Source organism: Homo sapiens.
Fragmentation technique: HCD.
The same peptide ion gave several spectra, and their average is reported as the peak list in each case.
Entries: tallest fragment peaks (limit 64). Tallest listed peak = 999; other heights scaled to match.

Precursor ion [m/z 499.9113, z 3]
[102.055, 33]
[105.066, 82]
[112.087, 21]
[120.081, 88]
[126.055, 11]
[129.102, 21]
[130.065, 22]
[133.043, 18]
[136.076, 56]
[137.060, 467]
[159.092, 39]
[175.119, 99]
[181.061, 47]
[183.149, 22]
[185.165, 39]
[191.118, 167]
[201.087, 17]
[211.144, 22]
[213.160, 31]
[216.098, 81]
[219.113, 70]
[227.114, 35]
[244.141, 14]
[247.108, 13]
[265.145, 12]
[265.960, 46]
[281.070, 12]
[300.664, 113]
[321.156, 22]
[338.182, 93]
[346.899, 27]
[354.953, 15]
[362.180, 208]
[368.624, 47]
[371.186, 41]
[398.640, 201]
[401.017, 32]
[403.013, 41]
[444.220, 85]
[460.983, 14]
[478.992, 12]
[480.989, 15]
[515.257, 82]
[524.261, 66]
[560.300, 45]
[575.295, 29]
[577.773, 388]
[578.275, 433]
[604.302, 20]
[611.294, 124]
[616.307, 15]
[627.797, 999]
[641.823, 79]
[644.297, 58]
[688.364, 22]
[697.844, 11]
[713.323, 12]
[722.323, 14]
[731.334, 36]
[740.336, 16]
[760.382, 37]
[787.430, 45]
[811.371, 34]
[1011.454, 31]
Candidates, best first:
  SRSRAEAESWYR [99%]
Modifications: none
Formula: C63H96N22O21
Explained intensity: 35%
Taxon: Homo sapiens
Labelled peaks:
ion	m/z
E immonium	102.055
R-NH3 immonium	112.087
Y immonium	136.076
W immonium	159.092
y1	175.119
b2-NH3	227.114
b2	244.141
y2-NH3	321.156
y2	338.182
b7-NH3^2	371.186
b8^2	444.220
y3	524.261
y4	611.294
y10^2	627.797
y5-H2O	722.323
y5	740.336
y6	811.371
y8	1011.454